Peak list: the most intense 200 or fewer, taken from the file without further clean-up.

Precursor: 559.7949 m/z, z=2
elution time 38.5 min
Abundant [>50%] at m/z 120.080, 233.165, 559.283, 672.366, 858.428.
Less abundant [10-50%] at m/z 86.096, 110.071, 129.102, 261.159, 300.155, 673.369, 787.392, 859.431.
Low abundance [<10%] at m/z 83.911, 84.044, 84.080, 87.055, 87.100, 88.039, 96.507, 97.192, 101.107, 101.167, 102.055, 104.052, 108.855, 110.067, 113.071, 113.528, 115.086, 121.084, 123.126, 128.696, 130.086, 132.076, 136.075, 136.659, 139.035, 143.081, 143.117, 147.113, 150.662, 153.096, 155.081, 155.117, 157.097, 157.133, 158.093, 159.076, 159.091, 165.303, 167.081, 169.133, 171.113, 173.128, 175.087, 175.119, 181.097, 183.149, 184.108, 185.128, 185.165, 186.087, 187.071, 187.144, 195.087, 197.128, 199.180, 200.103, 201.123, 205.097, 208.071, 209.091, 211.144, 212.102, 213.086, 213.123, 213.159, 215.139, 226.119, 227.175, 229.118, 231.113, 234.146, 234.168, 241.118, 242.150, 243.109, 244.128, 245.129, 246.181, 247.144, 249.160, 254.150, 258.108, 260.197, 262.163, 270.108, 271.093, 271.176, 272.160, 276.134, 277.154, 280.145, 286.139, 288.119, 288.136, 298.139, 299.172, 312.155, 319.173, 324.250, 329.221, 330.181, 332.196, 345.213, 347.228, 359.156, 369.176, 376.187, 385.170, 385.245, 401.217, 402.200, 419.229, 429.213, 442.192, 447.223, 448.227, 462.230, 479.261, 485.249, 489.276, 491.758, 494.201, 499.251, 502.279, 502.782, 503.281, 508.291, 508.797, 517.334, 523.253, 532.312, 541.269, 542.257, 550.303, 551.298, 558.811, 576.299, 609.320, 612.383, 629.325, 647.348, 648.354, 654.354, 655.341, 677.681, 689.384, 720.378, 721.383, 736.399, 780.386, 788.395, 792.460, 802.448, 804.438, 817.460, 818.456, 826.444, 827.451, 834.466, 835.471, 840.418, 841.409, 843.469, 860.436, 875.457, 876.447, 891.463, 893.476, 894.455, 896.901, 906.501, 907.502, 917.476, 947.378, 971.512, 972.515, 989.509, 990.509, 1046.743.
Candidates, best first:
1. FLADLPE[Methyl]GSR (good)
Mods: methylation on E7 | Molecular formula: C50H79N13O16 | Precursor mass error: -1.4 ppm | Matched intensity: 61% | Cleavages seen: 8 of 9 | Neutral mass: 1117.575 Da
Ions assigned:
858.428	y8
233.165	a2
120.080	imm(F)
672.366	y6
261.159	b2
859.431	y8 M+1
787.392	y7
86.096	imm(L/I)
673.369	y6 M+1
300.155	int. LAD
447.223	b4
788.395	y7 M+1
971.512	y9
175.119	y1
234.168	a2 M+1
542.257	y5-NH3
280.145	y5++
201.123	int. DL-CO
121.084	imm(F) M+1
541.269	y5-H2O
840.418	y8-H2O
270.108	int. E[Methyl]GS-H2O
972.515	y9 M+1
262.163	b2 M+1
241.118	int. PE[Methyl]
462.230	y4
332.196	b3
185.128	int. LA
157.133	int. LA-CO
211.144	int. LP
319.173	y3
429.213	b4-H2O
298.139	int. PE[Methyl]G
183.149	int. LP-CO
213.123	int. PE[Methyl]-CO
187.071	int. AD
229.118	int. DL
860.436	y8 M+2
841.409	y8-NH3
655.341	y6-NH3
288.119	int. E[Methyl]GS
158.093	y1-NH3
385.170	int. PE[Methyl]GS
419.229	a4
87.100	imm(L/I) M+1
159.076	int. AD-CO
448.227	b4 M+1
654.354	y6-H2O
88.039	imm(D)

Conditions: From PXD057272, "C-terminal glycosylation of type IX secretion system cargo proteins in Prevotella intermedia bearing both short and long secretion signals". The origin of the sample is Prevotella intermedia ATCC 25611 = DSM 20706. Sample details: strain: ATCC 25611; medium: brain-heart infusion and tryptic soy broth with hemin, vitamin K and cysteine; time: 24 h growth. The proteins had been digested by trypsin. The mass spectrometer was Orbitrap Fusion Lumos.